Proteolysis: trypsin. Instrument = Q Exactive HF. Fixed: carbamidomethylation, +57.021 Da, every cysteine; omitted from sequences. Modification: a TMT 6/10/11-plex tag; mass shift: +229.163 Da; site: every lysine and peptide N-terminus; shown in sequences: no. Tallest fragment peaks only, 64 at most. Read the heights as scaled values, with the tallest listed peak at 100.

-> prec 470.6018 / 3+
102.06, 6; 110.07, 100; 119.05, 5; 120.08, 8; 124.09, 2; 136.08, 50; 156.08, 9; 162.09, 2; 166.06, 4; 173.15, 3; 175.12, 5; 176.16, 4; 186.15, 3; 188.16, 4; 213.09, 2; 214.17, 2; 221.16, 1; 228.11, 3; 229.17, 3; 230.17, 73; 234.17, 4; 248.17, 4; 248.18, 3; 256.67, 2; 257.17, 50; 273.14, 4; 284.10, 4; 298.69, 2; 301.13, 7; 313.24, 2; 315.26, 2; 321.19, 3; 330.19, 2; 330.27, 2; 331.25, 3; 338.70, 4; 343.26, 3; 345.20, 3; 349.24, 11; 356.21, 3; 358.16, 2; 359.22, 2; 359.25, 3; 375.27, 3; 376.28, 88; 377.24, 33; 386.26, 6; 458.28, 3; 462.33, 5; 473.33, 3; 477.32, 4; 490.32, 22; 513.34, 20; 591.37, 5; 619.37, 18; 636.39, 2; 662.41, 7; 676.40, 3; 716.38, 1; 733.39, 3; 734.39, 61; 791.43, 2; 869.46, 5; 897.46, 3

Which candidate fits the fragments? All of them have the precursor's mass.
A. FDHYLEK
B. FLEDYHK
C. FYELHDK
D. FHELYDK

Candidate B: FLEDYHK. Matches (b and y ions) = 2 for A, 11 for B, 2 for C and 2 for D.

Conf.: confident, 99%
Fragment assignments:
imm E 102.06
imm H 110.07
imm F 120.08
imm Y 136.08
whole tag 230.17
y2^2+ 257.17
internal-YH-CO 273.14
internal-YH 301.13
y3-NH3^2+ 330.19
y3^2+ 338.70
a1 349.24
internal-LED 358.16
y1-NH3 359.25
y1 376.28
b1 377.24
a2 462.33
b2 490.32
y2 513.34
a3 591.37
b3 619.37
y3 676.40
b4-H2O 716.38
b4 734.39
y4 791.43
a5 869.46
b5 897.46